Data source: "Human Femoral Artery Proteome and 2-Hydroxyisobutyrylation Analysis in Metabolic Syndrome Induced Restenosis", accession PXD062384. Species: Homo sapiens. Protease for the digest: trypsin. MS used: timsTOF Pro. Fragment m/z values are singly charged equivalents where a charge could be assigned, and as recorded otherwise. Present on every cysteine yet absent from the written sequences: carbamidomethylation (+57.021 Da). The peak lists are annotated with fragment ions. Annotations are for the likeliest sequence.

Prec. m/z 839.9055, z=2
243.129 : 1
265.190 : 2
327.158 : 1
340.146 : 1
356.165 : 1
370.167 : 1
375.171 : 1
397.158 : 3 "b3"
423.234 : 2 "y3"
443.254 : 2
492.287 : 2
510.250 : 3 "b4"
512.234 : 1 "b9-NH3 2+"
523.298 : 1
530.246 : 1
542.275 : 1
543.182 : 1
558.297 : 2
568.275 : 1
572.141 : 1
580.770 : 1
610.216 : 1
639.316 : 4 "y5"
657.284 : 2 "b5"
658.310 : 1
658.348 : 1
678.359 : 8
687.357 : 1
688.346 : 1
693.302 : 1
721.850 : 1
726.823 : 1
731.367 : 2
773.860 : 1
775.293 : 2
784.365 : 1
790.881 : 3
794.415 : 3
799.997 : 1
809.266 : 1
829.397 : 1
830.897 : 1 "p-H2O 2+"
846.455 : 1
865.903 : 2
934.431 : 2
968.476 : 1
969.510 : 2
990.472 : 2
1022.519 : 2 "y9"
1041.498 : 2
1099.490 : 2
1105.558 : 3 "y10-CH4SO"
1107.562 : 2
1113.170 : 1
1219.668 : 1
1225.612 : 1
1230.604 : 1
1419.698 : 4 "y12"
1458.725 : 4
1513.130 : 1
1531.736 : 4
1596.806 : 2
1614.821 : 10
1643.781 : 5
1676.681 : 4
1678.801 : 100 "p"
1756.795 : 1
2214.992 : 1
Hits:
1) VCHLM(+15.99)GINVTDFTR (confidence 0.90)
PTMs: oxidation on M5
Molecular formula: C71H115N21O22S2
Error: -0.1 ppm
Intensity explained: 54%
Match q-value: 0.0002
Source protein: Myosin-11 (MYH11, P35749)
Order not shown by the fragments: V1-C2, G6-V9, T10-D11, F12-R14